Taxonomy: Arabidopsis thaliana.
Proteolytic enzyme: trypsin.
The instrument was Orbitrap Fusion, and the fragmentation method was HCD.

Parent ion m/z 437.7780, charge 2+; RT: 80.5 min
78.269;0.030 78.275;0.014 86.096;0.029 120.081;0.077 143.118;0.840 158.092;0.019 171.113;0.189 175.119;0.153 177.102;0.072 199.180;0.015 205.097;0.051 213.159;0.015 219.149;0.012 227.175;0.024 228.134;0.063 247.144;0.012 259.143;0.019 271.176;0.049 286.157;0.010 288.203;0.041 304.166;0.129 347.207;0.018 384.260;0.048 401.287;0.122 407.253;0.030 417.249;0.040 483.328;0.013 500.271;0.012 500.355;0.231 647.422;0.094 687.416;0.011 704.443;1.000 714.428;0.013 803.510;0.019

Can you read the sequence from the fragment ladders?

The precursor ion (m/z 437.7780, charge 2+) has a neutral mass of 873.541 Da.

y series, C-terminal end first, starting from the mass of water plus a proton (19.018):
y1 175.119: +156.101 = R
y2 288.203: +113.084 = L/I
y3 401.287: +113.084 = L/I
y4 500.355: +99.068 = V
y5 647.422: +147.067 = F
y6 704.443: +57.021 = G
y7 803.510: +99.067 = V
Step from the final y ion to the whole peptide (MH+): 71.04 = A

Reading the b ions from the N-terminus, with a proton (1.007) as the start:
b2 171.113: +170.106 = a gap that could be A + V, or G + L/I
b3 228.134: +57.021 = G

The peptide AVGFVLLR is the match, with a theoretical mass of 873.544 Da. Note that the steps do not separate L from I.

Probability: 99%
Fragment matches:
mz,ion
175.119,y1
288.203,y2
401.287,y3
500.355,y4
647.422,y5
704.443,y6
803.510,y7
171.113,b2
228.134,b3
158.092,y1-NH3
271.176,y2-NH3
384.260,y3-NH3
483.328,y4-NH3
687.416,y6-NH3
143.118,a2
177.102,int(GF-CO)
199.180,int(LL-CO)
205.097,int(GF)
213.159,int(VL)
219.149,int(FV-CO)
227.175,int(LL)
247.144,int(FV)
304.166,int(VGF)
417.249,int(GFVL)
86.096,immonium L/I
120.081,immonium F